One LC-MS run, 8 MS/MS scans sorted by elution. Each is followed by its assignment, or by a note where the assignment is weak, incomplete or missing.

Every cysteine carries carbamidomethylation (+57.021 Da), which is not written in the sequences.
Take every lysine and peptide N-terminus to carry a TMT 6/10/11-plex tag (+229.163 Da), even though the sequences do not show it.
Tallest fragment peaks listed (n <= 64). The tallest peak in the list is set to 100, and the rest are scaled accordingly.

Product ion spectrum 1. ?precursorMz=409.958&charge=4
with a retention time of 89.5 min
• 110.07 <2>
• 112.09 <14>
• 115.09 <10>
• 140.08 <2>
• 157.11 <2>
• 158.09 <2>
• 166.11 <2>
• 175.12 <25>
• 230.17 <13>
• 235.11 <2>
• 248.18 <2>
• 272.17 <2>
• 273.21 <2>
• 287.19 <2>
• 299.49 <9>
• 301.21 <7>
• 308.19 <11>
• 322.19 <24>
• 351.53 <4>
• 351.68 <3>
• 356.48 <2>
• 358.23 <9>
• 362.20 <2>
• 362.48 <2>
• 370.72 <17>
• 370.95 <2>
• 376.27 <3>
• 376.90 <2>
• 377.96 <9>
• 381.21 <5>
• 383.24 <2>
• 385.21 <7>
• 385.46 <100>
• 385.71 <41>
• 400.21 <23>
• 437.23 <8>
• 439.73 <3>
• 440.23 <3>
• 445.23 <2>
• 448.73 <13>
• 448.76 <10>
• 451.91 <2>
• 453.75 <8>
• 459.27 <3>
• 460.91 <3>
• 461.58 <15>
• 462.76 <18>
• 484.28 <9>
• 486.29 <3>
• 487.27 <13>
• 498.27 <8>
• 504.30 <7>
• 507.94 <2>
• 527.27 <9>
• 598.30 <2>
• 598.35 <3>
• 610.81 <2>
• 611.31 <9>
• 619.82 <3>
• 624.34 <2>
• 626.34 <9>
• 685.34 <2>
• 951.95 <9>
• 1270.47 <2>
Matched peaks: R-NH3 immonium (112.09) | y1-H2O (157.11) | y1-NH3 (158.09) | y2++ (166.11) | y1 (175.12) | cleaved tag (230.17) | a1 (273.21) | b1 (301.21) | b4++ (322.19) | y7-H3PO4++ (351.68) | b2 (358.23) | b5-NH3++ (362.20) | b5++ (370.72) | precursor-H3PO4++++ (385.46) | precursor-H3PO4++++ iso1 (385.71) | y8-H3PO4++ (400.21) | y9-H3PO4++ (448.73) | b7-H2O++ (453.75) | a3 (459.27) | b7++ (462.76) | b3 (487.27) | b8++ (498.27) | y12-H3PO4++ (619.82) | b4-NH3 (626.34)
Plausible peptides: {"AGERPPSASGS[Phospho]RR": "60%", "AGERPPSAS[Phospho]GSRR": "30%", "AGERPPS[Phospho]ASGSRR": "10%"}
Positional isomers that this scan does not fully resolve.

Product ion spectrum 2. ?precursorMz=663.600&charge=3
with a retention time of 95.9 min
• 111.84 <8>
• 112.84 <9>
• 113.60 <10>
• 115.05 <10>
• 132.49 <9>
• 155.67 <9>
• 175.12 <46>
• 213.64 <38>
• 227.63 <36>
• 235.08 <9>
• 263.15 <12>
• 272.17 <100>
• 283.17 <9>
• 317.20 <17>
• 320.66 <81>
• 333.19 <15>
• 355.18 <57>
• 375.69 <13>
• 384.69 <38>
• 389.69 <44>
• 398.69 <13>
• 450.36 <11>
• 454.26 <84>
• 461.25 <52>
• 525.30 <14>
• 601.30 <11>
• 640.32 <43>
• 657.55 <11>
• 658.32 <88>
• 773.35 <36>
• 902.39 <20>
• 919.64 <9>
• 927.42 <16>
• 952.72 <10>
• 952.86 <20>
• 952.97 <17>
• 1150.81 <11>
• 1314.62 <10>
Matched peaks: internal GG (115.05) | y1 (175.12) | b2++ (227.63) | b3++ (263.15) | b1 (317.20) | b4++ (320.66) | y3 (333.19) | b5-H3PO4++ (355.18) | b6-H3PO4++ (398.69) | b2 (454.26) | y5 (461.25) | b3 (525.30) | y7-CH4SO (601.30) | b4 (640.32) | y8-CH4SO (658.32) | y9-CH4SO (773.35) | y10-CH4SO (902.39)
Plausible peptides: {"SHADS[Phospho]SEEDGGM[Oxidation]GATGR": "85%", "SHADSS[Phospho]EEDGGM[Oxidation]GATGR": "15%"}
Positional isomers that this scan does not fully resolve.
PTMs: phosphorylation on S5 and oxidation on M12 | Residues the ladder does not order: S5-M12, G13-A14, T15-G16

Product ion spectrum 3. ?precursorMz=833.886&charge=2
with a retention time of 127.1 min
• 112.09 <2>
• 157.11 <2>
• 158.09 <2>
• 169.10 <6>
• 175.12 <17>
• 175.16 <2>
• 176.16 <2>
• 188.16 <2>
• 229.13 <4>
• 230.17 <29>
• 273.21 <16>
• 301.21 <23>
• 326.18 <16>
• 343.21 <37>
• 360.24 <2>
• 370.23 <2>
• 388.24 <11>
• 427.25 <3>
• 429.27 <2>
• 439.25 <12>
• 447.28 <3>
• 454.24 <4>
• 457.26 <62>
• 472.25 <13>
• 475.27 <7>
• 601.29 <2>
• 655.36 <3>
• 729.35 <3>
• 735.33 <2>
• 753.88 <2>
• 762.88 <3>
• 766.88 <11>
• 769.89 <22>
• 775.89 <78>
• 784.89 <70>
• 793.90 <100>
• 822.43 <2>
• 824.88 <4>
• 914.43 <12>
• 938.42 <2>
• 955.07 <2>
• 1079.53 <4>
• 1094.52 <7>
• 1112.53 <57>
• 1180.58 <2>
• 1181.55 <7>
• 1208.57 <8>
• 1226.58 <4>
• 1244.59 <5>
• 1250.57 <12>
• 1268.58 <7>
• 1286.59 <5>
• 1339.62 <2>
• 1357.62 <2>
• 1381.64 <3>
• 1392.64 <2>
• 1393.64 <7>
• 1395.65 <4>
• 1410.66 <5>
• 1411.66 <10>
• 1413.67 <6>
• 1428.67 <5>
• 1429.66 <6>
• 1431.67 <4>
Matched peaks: R-NH3 immonium (112.09) | y1-H2O (157.11) | y1-NH3 (158.09) | internal PA (169.10) | y1 (175.12) | y2-NH3 (229.13) | cleaved tag (230.17) | a1 (273.21) | b1 (301.21) | y3-NH3 (326.18) | y3 (343.21) | a2 (360.24) | b2-H2O (370.23) | b2 (388.24) | y4-H2O (454.24) | b3-H3PO4 (457.26) | y4 (472.25) | y5 (601.29) | b5-H3PO4 (655.36) | y6 (729.35) | b5-H2O (735.33) | precursor-H3PO4++ (784.89) | precursor-H2O++ (824.88) | y8 (914.43) | b7 (938.42) | y10-H2O (1094.52) | y10 (1112.53) | y11-H3PO4 (1181.55) | b10-H3PO4 (1226.58) | y12-H3PO4 (1268.58)
Plausible peptides: {"ASS[Phospho]PTGQQEEPAR": "90%", "ASSPT[Phospho]GQQEEPAR": "5%"}
Positional isomers that this scan does not fully resolve.
PTMs: phosphorylation on S3 | Residues the ladder does not order: P4-T5, G6-Q7, P11-A12

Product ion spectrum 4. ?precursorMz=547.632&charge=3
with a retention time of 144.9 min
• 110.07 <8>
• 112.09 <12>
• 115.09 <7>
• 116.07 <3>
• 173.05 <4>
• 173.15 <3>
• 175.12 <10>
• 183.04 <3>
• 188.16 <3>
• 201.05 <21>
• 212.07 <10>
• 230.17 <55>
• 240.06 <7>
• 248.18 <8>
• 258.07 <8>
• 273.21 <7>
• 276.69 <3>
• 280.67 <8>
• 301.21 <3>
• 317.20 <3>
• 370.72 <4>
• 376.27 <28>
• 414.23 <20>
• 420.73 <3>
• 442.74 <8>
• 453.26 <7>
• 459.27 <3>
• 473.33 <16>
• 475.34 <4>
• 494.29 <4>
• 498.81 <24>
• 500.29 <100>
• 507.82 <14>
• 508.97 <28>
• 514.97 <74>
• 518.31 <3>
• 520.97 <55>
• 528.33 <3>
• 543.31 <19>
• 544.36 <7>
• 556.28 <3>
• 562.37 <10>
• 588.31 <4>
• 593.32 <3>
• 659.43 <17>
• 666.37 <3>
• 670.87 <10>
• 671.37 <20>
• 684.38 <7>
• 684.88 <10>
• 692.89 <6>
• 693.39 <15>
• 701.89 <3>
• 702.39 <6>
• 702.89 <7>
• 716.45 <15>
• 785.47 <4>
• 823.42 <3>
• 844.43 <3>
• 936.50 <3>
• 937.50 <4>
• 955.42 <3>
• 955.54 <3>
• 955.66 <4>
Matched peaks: R-NH3 immonium (112.09) | cleaved tag (230.17) | b3++ (280.67) | b1 (317.20) | b5-H3PO4++ (370.72) | y1 (376.27) | b6-H3PO4++ (414.23) | b7-H3PO4++ (442.74) | y2 (475.34) | precursor-H3PO4+++ (514.97) | b3-NH3 (543.31) | y3-H2O (544.36) | y3 (562.37) | y4 (659.43) | y5 (716.45) | y6-H2O (785.47)
Plausible peptides: {"SSRPT[Phospho]SGPSVK": "60%", "SSRPTS[Phospho]GPSVK": "40%"}
Positional isomers that this scan does not fully resolve.

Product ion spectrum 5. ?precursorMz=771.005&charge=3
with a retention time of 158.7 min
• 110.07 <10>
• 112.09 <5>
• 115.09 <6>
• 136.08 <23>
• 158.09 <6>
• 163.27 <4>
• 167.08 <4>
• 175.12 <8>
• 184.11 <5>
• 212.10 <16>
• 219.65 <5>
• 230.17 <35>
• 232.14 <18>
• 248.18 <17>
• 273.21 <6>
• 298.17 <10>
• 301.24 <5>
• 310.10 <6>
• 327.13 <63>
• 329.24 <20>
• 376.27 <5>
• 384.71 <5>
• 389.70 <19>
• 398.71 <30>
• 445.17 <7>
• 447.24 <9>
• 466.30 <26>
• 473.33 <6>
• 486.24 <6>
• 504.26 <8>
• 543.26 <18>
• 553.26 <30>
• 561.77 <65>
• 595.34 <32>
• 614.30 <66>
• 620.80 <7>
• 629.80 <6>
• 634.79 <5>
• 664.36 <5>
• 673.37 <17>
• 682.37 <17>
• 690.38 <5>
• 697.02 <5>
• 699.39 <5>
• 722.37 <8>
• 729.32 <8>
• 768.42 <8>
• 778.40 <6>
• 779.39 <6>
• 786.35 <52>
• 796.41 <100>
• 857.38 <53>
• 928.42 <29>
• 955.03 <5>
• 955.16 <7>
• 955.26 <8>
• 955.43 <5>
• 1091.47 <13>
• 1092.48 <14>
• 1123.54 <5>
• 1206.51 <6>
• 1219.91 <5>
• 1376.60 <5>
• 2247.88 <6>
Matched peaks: H immonium (110.07) | R-NH3 immonium (112.09) | Y immonium (136.08) | y1-NH3 (158.09) | y1 (175.12) | internal NP-CO (184.11) | internal NP (212.10) | cleaved tag (230.17) | y2 (232.14) | b3++ (298.17) | a1 (301.24) | internal PND (327.13) | b1 (329.24) | b5-H2O++ (389.70) | b5++ (398.71) | b6++ (447.24) | b2 (466.30) | y5-H3PO4 (486.24) | b7++ (504.26) | y6-H3PO4 (543.26) | b8-NH3++ (553.26) | b8++ (561.77) | b3 (595.34) | y7-H3PO4 (614.30) | b9-NH3++ (634.79) | b4-H2O (664.36) | b4 (682.37) | y8-H3PO4 (729.32) | a5 (768.42) | b5-H2O (778.40) | y9-H3PO4 (786.35) | b5 (796.41) | y10-H3PO4 (857.38) | y11-H3PO4 (928.42) | y12-H3PO4 (1091.47) | y12-H3PO4 iso1 (1092.48) | y13-H3PO4 (1206.51)
Plausible peptides: {"VHESNPNDYAAGDAGNAS[Phospho]GR": "99%"}
PTMs: phosphorylation on S18 | Residues the ladder does not order: Y9-S18

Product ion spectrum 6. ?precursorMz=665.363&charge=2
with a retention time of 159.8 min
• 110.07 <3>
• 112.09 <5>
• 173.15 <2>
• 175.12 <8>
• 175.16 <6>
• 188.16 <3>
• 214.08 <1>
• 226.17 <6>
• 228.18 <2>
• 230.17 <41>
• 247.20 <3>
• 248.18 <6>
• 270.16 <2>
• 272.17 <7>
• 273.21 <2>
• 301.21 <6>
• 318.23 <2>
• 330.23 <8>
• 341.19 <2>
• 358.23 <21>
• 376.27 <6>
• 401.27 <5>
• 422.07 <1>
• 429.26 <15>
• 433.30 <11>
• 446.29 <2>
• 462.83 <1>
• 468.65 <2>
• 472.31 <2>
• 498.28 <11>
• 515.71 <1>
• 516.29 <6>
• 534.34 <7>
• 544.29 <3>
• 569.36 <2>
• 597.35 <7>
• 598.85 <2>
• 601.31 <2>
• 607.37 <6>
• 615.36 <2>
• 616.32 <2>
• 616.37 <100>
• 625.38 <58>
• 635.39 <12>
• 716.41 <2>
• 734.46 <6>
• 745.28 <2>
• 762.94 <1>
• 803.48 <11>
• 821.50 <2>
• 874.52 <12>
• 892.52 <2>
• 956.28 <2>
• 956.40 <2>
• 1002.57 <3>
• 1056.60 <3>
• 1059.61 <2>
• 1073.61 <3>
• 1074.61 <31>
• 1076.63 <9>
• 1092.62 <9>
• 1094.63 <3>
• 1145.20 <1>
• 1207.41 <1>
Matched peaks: cleaved tag (230.17) | a1 (330.23) | b1 (358.23) | y1 (376.27) | a2 (401.27) | b2 (429.26) | y2 (433.30) | b3-H3PO4 (498.28) | y3 (534.34) | b4-H3PO4 (597.35) | precursor-H3PO4++ (616.37) | y4 (635.39) | y5 (734.46) | y6-H3PO4 (803.48) | y7-H3PO4 (874.52)
Plausible peptides: {"QAS[Phospho]VTTGK": "95%"}
PTMs: phosphorylation on S3 | Residues the ladder does not order: none

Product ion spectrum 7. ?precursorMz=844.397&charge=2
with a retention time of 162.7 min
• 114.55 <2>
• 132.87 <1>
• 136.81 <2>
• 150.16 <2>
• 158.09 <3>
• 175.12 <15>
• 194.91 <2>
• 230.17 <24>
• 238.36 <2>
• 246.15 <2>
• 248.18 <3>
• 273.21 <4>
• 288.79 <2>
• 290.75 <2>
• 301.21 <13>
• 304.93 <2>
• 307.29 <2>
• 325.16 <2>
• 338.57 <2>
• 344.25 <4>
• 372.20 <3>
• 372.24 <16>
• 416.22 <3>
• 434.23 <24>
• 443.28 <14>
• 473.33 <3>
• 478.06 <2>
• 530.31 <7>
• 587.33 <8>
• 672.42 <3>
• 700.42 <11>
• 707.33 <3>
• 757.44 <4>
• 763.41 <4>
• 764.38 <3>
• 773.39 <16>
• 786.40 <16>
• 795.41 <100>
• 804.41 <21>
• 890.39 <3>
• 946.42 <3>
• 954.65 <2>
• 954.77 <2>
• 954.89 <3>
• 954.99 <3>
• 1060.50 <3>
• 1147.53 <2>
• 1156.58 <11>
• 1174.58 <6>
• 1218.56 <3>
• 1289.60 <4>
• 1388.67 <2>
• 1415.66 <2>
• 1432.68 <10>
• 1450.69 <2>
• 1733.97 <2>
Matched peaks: y1-NH3 (158.09) | y1 (175.12) | cleaved tag (230.17) | y2 (246.15) | a1 (273.21) | b1 (301.21) | a2 (344.25) | b2 (372.24) | y4-H2O (416.22) | y4 (434.23) | b3 (443.28) | b4 (530.31) | b5 (587.33) | a6 (672.42) | b6 (700.42) | y7 (707.33) | b7 (757.44) | precursor-H3PO4++ (795.41) | y10-H3PO4 (890.39) | y12-H3PO4 (1060.50) | y13-H3PO4 (1147.53) | b12-H3PO4 (1156.58) | y14-H3PO4 (1218.56) | y15-H3PO4 (1289.60)
Plausible peptides: {"AAASGLGGS[Phospho]TGDTSAR": "95%"}
PTMs: phosphorylation on S9 | Residues the ladder does not order: G8-S9, T10-D12, T13-S14

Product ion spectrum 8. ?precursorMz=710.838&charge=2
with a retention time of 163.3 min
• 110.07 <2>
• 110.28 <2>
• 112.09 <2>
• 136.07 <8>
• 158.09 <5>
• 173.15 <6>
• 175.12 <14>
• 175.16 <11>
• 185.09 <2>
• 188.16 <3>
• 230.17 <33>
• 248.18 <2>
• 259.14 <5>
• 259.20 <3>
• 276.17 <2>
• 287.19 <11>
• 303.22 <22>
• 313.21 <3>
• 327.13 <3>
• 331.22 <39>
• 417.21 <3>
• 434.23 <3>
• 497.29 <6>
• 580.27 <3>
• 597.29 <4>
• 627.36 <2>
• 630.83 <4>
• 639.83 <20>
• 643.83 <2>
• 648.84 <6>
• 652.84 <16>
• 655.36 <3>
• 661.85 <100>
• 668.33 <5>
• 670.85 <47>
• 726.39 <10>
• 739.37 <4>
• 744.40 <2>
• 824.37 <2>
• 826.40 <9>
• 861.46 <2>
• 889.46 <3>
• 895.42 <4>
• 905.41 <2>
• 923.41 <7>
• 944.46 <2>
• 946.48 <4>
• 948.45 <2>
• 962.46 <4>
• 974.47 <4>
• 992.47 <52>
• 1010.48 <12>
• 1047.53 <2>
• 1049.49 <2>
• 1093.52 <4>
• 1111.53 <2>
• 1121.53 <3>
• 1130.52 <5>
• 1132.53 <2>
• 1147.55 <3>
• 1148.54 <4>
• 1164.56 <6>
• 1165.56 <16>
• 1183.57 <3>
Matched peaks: R-NH3 immonium (112.09) | Y immonium (136.07) | y1-NH3 (158.09) | y1 (175.12) | cleaved tag (230.17) | y2-NH3 (259.14) | y2 (276.17) | a1 (303.22) | b1 (331.22) | y4-NH3 (417.21) | y4 (434.23) | b3-H3PO4 (497.29) | y5-NH3 (580.27) | y5 (597.29) | b5-H3PO4 (655.36) | precursor-H3PO4++ (661.85) | y6 (668.33) | b6-H3PO4 (726.39) | y7 (739.37) | b6 (824.37) | y8 (826.40) | b7-H3PO4 (889.46) | y9-H3PO4 (895.42) | b8-H3PO4 (946.48) | y10-H3PO4 (992.47) | b9-H3PO4 (1047.53)
Plausible peptides: {"TPS[Phospho]SAAYGTTR": "95%"}
PTMs: phosphorylation on S3 | Residues the ladder does not order: P2-S3, G8-T9

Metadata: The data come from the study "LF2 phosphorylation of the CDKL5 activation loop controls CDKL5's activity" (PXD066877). Material from Chlamydomonas reinhardtii was analysed. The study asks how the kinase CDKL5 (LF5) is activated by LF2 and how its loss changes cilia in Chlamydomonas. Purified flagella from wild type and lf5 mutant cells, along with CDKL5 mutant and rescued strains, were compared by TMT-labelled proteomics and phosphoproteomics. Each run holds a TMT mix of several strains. Flagella proteins separated by SDS-PAGE, in-gel trypsin digestion, TMT 6-plex labelling, high-pH reversed-phase fractionation (8 fractions) or Fe-NTA phosphopeptide enrichment; nanoLC C18 on Q Exactive Plus or Orbitrap Fusion. Experimental condition: method: TMT 6-plex, Q Exactive Plus. Protease: trypsin. Fragmentation by HCD.